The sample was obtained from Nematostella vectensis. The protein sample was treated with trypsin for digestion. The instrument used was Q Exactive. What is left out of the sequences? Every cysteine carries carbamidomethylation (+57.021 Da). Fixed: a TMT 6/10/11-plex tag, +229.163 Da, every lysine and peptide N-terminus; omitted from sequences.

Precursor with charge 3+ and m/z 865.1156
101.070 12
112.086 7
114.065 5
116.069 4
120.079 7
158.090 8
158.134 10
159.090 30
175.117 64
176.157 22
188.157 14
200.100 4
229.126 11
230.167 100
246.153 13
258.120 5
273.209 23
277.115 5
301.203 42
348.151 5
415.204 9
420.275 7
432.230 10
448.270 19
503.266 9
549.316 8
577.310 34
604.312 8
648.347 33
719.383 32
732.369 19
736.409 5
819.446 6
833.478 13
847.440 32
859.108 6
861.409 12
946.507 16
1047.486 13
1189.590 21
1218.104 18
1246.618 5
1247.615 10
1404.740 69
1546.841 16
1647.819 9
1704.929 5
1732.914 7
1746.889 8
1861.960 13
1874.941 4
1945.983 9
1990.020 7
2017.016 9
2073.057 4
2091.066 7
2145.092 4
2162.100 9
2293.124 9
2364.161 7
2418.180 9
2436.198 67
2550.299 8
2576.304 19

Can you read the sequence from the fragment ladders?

Precursor m/z 865.1156, charge 3+, neutral mass 2592.325 Da.

y ions in order from the C-terminus, measured from water plus a proton (19.018):
y1 175.117: +156.099 = R
y2 246.153: +71.036 = A
y3 432.230: +186.077 = W
y4 503.266: +71.036 = A
y5 604.312: +101.046 = T
y6 732.369: +128.057 = Q
y7 861.409: +129.040 = E
y8 1047.486: +186.077 = W
y9 1404.740: +357.254 = K(+229.16)
y11 1647.819: +243.079 = maybe D + Q, or E + N; order not shown
y12 1746.889: +99.070 = V
y13 1874.941: +128.052 = Q
y14 1945.983: +71.042 = A
y15 2017.016: +71.033 = A
y17 2293.124: +276.108 = maybe E + F; order not shown
Gap from the last y ion to MH+: 300.21 = A with the terminal +229.16

b series (read from the N-terminus; start 1.007, a proton):
b1 301.203: +300.196 = A with the terminal +229.16
b2 448.270: +147.067 = F
b3 577.310: +129.040 = E
b4 648.347: +71.037 = A
b5 719.383: +71.036 = A
b6 847.440: +128.057 = Q
b7 946.507: +99.067 = V
b9 1189.590: +243.083 = maybe D + Q, or E + N, or G + W; order not shown
b10 1546.841: +357.251 = K(+229.16)
b11 1732.914: +186.073 = W
b12 1861.960: +129.046 = E
b13 1990.020: +128.060 = Q
b14 2091.066: +101.046 = T
b15 2162.100: +71.034 = A
Last b ion to whole peptide (MH+, less water): 413.22 = an unread stretch

Combined: AFEAAQV[gap 243.083]KWEQTAWAR. These steps give only the mass of each gap.

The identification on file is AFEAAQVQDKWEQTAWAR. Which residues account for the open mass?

243.083: QD, 243.086 by calculation
Peptide mass: 2592.349 Da (calculated).

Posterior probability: 0.99
Annotation: 101.07 imm Q, 112.09 imm R-NH3, 120.08 imm F, 158.09 y1-NH3, 159.09 imm W, 175.12 y1, 200.10 AQ internal, 229.13 y2-NH3, 230.17 whole tag, 246.15 y2, 258.12 AW internal, 273.21 a1, 277.12 FE internal, 301.20 b1, 348.15 FEA internal, 415.20 y3-NH3, 420.28 a2, 432.23 y3, 448.27 b2, 503.27 y4, 549.32 a3, 577.31 b3, 604.31 y5, 648.35 b4, 719.38 b5, 732.37 y6, 819.45 a6, 847.44 b6, 859.11 precursor-H2O+++, 861.41 y7, 946.51 b7, 1047.49 y8, 1189.59 b9, 1404.74 y9, 1546.84 b10, 1647.82 y11, 1704.93 a11, 1732.91 b11, 1746.89 y12, 1861.96 b12, 1874.94 y13, 1945.98 y14, 1990.02 b13, 2017.02 y15, 2073.06 b14-H2O, 2091.07 b14, 2162.10 b15, 2293.12 y17